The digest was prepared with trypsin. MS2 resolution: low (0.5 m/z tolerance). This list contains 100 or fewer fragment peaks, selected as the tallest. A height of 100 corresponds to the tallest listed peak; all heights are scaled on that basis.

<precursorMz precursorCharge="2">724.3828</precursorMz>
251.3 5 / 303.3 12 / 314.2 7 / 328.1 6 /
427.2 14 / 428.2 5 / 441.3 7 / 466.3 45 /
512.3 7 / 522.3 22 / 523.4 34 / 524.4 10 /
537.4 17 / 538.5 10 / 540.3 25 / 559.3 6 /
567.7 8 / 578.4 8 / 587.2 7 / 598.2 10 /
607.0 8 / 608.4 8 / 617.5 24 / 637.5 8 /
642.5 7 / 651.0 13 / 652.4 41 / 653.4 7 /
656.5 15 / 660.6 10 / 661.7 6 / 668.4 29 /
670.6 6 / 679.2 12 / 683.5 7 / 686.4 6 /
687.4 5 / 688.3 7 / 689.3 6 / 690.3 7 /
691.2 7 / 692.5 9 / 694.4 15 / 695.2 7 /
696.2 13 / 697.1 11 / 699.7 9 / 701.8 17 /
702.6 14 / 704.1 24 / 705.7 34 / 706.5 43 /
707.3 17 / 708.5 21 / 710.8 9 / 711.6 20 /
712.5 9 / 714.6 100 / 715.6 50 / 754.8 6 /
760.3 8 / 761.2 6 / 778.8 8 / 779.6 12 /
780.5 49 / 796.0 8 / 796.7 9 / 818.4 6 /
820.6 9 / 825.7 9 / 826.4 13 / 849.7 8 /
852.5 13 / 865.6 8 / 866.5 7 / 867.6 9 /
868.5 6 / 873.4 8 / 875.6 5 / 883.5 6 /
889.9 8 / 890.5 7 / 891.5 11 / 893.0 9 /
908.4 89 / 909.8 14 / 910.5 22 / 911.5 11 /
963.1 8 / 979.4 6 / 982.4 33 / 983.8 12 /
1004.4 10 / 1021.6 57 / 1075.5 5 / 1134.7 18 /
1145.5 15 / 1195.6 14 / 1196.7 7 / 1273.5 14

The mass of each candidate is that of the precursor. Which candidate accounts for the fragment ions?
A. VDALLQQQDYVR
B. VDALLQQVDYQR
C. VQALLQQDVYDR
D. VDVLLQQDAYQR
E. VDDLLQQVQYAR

Choice D (VDVLLQQDAYQR). Matched fragment ions of the b and y series: 3 for A, 8 for B, 2 for C, 19 for D and 6 for E.

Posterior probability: 99%
Peak annotations:
303.3,y2
466.3,y3
537.4,y4
652.4,y5
780.5,y6
908.4,y7
1021.6,y8
1134.7,y9
617.5,y10^2
314.2,b3
427.2,b4
540.3,b5
668.4,b6
796.7,b7
982.4,b9
1145.5,b10
890.5,y7-18
891.5,y7-17
522.3,b5-18
512.3,a5
883.5,a8
428.2,b4 iso1
653.4,y5 iso1